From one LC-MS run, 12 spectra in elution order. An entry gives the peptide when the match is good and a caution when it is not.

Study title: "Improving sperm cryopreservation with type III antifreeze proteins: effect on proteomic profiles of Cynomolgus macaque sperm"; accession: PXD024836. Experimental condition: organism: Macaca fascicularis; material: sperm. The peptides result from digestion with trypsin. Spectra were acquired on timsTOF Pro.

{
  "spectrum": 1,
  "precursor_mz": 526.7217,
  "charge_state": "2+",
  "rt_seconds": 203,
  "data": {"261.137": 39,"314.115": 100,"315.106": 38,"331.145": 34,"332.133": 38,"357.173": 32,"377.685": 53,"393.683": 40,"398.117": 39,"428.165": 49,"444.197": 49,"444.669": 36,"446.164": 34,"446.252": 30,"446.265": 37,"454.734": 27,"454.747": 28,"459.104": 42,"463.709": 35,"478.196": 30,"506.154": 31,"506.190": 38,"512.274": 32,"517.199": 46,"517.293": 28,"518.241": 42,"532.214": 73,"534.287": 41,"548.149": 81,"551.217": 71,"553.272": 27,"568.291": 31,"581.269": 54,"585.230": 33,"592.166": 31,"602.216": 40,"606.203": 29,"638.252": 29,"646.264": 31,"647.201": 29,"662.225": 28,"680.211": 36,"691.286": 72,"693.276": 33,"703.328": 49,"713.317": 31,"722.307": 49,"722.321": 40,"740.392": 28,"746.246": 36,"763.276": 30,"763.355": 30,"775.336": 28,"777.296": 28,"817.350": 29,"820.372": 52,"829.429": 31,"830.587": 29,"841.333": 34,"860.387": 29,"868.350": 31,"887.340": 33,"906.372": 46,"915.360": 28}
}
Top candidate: N[-17.0265]PHC[+57.0215]DLGEK (very low)
Annotation: 315.11 b3-NH3+, 332.13 b3+, 444.67 b8-H2O++, 446.27 y4+, 777.30 b7+

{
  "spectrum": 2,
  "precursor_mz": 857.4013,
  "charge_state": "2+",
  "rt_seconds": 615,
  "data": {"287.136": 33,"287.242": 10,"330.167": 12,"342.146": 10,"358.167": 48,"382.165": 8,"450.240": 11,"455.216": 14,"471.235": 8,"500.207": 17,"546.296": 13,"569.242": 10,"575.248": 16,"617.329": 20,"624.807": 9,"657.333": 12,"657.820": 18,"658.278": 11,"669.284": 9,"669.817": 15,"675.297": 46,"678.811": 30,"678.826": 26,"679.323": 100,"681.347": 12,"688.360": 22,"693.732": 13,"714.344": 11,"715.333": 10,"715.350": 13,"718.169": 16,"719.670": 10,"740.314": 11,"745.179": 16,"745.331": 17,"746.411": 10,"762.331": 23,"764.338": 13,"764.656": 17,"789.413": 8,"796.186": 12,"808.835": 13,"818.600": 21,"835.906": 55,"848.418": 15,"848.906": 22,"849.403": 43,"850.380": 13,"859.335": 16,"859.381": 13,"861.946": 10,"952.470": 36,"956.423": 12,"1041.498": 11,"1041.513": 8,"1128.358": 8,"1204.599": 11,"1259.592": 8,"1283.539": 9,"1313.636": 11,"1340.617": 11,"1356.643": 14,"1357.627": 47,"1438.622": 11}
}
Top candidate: TGQAPGYSYTAANK[+43.0058]NK (moderate) or TGQAPGYSYTAANKNK[+43.0058] (very low)
The fragments leave the site open.
Annotation under the best match: 287.14 b3+, 358.17 b4+, 455.22 b5+, 546.30 y4+, 617.33 y5+, 658.28 b7-NH3+, 669.28 int PGYSYT, 669.82 y12-H2O++, 675.30 b7+, 678.83 y12++, 688.36 y6+, 714.34 y13++, 762.33 b8+, 789.41 y7+, 848.42 parent-H2O++, 848.91 parent-NH3++, 849.40 parent-NH3++ isotope, 952.47 y8+, 1259.59 y11+, 1356.64 y12+

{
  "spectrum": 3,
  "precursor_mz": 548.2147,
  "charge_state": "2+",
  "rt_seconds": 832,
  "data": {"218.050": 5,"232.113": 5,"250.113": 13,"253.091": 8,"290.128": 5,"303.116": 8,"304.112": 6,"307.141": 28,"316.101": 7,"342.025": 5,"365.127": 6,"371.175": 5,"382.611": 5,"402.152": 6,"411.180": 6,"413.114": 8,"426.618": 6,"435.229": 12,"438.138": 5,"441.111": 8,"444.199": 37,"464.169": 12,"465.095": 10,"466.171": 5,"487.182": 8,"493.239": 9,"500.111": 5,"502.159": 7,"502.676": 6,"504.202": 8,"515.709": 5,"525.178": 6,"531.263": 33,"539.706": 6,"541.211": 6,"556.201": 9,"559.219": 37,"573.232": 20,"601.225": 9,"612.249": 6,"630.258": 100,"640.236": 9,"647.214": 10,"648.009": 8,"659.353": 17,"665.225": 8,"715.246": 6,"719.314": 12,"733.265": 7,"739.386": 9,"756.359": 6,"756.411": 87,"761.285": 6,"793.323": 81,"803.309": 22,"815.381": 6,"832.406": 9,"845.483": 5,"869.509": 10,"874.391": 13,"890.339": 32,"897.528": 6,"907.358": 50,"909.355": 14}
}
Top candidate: GMNYADHC[+57.0215]K (very high)
Theoretical neutral mass: 1094.4273 Da
Annotation: 253.09 int DH, 303.12 b3+, 307.14 y2+, 444.20 y3+, 466.17 b4+, 539.71 parent-NH3++, 541.21 y4-H2O+, 559.22 y4+, 612.25 y5-H2O+, 630.26 y5+, 793.32 y6+, 890.34 y7-NH3+, 907.36 y7+

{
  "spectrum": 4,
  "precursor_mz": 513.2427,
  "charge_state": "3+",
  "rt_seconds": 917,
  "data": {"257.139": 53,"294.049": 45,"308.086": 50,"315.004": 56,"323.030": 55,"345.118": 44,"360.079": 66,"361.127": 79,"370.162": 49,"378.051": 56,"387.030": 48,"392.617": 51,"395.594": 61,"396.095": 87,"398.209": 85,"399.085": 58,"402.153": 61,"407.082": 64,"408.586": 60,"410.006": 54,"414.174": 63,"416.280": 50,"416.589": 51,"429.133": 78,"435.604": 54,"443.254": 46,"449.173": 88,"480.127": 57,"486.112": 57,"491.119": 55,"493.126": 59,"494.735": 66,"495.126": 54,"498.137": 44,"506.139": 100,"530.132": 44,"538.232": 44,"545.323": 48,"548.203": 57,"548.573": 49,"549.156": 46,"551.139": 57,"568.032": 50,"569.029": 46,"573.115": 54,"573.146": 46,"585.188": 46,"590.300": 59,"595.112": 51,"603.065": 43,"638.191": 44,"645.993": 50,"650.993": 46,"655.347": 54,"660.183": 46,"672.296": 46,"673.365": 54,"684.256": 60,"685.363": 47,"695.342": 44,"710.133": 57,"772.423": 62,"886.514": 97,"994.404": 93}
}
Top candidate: C[+57.0215]MHHSLVEFHLK (low)
Annotation: 429.13 b3+, 443.25 y7++, 655.35 y5-H2O+, 673.37 y5+, 772.42 y6+, 994.40 b8+

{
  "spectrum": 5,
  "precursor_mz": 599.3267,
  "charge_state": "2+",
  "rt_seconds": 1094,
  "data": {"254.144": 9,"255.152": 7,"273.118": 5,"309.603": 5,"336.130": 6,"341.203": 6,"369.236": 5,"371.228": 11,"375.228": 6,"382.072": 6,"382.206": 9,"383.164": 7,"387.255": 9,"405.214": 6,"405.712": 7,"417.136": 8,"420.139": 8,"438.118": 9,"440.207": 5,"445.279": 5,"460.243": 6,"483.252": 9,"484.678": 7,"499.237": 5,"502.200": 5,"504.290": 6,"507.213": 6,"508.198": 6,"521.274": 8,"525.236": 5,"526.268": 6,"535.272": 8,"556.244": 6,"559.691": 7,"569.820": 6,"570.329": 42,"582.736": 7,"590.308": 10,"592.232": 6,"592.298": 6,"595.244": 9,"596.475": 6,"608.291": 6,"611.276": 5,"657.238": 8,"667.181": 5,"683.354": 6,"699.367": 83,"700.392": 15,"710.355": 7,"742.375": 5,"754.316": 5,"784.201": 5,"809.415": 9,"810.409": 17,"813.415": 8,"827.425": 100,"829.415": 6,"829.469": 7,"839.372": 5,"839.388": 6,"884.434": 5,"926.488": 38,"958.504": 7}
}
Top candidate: GTLVQEGGAPIR (very high)
Theoretical neutral mass: 1196.6513 Da
Annotation: 254.14 b3-H2O+, 371.23 b4+, 405.21 y8-H2O++, 405.71 y8-NH3++, 570.33 y6+, 699.37 y7+, 742.38 b8+, 809.42 y8-H2O+, 810.41 y8-NH3+, 813.42 b9+, 827.43 y8+, 926.49 y9+

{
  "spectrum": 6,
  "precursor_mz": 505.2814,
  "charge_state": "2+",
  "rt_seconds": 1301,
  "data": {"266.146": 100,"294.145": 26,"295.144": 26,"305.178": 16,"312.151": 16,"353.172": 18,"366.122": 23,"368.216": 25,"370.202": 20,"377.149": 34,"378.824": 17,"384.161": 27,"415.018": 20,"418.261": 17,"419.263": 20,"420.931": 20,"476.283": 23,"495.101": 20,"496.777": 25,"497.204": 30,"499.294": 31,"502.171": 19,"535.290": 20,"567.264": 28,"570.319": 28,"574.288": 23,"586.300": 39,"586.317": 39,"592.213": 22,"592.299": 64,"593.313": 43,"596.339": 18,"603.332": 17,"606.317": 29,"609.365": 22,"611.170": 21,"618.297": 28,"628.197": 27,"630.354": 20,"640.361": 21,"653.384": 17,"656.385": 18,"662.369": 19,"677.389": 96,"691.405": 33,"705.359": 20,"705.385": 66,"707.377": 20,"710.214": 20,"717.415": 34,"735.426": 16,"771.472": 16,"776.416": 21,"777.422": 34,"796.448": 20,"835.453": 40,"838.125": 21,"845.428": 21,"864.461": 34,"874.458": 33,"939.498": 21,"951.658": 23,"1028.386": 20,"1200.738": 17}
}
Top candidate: VNPIQ[-17.0265]GLASK (very low) or VN[-17.0265]PIQGLASK (very low)
The fragments leave the site open.
Annotation under the best match: 294.15 b3-NH3+, 305.18 y3+, 418.26 y4+, 496.78 parent-NH3++, 535.29 b5+, 574.29 b6-H2O+, 586.32 y6+, 592.30 b6+, 677.39 a7+, 705.39 b7+, 776.42 b8+, 796.45 y8+, 845.43 b9-H2O+

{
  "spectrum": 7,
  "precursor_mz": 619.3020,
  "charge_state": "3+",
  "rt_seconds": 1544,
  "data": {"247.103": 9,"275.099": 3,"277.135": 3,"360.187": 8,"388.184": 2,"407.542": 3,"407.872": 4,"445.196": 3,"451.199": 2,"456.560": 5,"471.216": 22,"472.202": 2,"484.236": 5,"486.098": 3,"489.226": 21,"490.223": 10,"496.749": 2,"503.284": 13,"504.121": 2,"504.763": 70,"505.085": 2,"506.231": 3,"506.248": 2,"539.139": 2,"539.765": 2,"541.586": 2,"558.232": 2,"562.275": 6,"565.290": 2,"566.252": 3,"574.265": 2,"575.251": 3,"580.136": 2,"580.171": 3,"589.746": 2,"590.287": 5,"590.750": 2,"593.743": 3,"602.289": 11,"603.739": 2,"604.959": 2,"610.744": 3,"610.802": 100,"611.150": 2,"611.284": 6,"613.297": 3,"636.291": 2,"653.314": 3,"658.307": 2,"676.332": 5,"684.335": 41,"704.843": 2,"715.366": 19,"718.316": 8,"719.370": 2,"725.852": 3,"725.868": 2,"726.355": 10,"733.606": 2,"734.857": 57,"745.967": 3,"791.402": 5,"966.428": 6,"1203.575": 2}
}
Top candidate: [-18.0106]-EYITFPDHRPDQISR (moderate)
Annotation: 247.10 a2+, 275.10 b2+, 360.19 a3+, 388.18 b3+, 471.22 b4-H2O+, 489.23 b4+, 503.28 y4+, 504.76 y8++, 562.28 y9++, 602.29 y10-NH3++, 610.80 y10++, 611.28 b10-NH3++, 613.30 parent-H2O+++, 636.29 b5+, 684.34 y11++, 715.37 y6+, 718.32 int PDHRPD, 725.85 y12-H2O++, 726.36 y12-NH3++, 734.86 y12++, 791.40 y13++, 1203.58 y10-NH3+

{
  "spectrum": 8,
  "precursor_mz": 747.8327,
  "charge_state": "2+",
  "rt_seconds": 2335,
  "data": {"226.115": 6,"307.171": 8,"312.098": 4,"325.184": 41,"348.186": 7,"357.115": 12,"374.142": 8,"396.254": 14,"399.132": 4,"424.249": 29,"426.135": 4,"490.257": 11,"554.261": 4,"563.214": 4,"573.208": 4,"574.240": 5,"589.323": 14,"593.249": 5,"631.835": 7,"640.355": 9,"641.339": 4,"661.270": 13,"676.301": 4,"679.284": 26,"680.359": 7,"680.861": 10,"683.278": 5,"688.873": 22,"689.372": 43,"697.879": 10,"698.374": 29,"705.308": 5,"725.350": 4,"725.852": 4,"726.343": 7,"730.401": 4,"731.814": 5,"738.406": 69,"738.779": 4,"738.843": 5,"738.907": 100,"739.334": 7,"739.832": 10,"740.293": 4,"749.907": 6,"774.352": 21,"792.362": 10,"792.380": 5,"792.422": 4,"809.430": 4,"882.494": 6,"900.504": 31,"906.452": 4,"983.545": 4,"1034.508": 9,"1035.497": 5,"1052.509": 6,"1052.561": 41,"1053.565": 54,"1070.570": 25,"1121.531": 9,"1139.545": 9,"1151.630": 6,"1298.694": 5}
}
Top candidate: none found

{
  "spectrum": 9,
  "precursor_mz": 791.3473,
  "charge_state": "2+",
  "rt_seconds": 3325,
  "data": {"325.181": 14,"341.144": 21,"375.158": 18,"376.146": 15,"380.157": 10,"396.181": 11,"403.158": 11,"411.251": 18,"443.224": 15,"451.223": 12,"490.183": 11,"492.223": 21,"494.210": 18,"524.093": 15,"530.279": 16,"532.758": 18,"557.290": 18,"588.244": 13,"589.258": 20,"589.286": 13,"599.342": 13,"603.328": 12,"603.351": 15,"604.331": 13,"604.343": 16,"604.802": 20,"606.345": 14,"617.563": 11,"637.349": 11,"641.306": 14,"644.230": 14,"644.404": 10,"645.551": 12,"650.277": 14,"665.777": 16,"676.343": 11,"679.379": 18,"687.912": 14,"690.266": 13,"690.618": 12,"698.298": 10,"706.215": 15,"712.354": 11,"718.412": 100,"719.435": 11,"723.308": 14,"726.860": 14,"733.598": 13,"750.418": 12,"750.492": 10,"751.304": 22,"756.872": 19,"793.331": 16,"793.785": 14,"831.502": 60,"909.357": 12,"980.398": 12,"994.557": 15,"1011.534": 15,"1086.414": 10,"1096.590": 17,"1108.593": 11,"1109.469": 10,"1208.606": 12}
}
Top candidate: SVVGMDSDWLMGER (low)
Annotation: 325.18 b4-H2O+, 492.22 y4+, 589.26 b6+, 698.30 y12++

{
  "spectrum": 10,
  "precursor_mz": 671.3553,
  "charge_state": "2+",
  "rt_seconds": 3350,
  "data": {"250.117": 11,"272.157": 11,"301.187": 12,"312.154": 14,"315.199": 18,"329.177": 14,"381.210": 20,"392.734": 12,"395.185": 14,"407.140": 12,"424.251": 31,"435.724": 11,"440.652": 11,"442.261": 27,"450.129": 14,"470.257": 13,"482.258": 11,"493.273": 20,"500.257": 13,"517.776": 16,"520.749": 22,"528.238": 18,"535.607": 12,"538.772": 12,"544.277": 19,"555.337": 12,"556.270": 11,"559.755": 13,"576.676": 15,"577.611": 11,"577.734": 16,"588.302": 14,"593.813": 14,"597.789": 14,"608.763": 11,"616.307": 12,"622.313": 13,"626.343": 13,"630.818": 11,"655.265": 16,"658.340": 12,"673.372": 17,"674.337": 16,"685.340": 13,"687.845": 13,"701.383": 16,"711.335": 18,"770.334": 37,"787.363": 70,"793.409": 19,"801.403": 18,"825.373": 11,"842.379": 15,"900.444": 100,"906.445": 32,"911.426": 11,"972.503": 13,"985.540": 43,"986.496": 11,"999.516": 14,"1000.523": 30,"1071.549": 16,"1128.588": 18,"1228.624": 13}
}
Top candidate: LTGAVINEIFQH (very high)
Theoretical neutral mass: 1340.7089 Da
Annotation: 272.16 b3+, 329.18 int TGAV, 424.25 b5-H2O+, 442.26 b5+, 470.26 int INEI, 500.26 y8++, 544.28 y4+, 555.34 b6+, 770.33 y6-NH3+, 787.36 y6+, 900.44 y7+, 999.52 y8+, 1228.62 y11+

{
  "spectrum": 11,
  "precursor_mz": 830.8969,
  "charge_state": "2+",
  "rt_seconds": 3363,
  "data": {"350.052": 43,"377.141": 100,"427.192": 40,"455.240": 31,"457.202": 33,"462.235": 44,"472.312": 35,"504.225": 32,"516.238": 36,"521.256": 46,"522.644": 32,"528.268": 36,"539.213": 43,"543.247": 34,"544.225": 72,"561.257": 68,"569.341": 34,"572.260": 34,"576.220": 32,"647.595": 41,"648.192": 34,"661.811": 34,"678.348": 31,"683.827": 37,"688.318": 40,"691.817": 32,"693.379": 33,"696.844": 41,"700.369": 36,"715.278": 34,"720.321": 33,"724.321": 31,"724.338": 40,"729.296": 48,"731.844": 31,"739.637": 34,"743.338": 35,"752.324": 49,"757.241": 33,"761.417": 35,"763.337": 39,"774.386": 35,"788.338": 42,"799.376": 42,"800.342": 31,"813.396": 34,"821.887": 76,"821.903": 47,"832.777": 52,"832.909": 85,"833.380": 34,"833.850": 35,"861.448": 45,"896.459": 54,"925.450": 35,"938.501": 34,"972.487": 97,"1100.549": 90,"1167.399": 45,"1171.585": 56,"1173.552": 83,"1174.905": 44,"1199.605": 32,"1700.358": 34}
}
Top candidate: DFNLAQE[-18.0106]TC[+57.0215]QLAIR (low)
Annotation: 377.14 b3+, 472.31 y4+, 543.25 b5-H2O+, 544.23 b5-NH3+, 561.26 b5+, 800.34 b7+, 821.90 parent-H2O++, 861.45 y7+, 972.49 y8+, 1100.55 y9+, 1171.59 y10+

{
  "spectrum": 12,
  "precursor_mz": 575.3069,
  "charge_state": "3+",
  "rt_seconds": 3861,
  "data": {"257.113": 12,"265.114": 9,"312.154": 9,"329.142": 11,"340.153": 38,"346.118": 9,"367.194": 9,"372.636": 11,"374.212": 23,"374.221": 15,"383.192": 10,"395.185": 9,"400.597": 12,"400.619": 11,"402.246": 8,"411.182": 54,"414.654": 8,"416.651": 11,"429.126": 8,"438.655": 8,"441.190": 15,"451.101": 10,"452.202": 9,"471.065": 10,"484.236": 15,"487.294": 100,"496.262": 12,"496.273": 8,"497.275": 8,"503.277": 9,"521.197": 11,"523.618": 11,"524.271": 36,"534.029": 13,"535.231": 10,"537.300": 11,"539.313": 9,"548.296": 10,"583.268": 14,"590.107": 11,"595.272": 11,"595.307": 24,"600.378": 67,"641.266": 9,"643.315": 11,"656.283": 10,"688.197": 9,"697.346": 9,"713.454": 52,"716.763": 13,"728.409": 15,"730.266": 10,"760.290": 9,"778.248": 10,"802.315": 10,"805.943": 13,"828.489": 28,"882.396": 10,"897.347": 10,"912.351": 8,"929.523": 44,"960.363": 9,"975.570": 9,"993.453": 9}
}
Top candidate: [-18.0106]-EVEALAAETDLLLAQR (moderate)
Annotation: 312.15 a3+, 340.15 b3+, 374.21 y3+, 383.19 a4+, 411.18 b4+, 487.29 y4+, 496.27 a5+, 524.27 b5+, 595.31 b6+, 600.38 y5+, 713.45 y6+, 828.49 y7+, 929.52 y8+, 993.45 b10-H2O+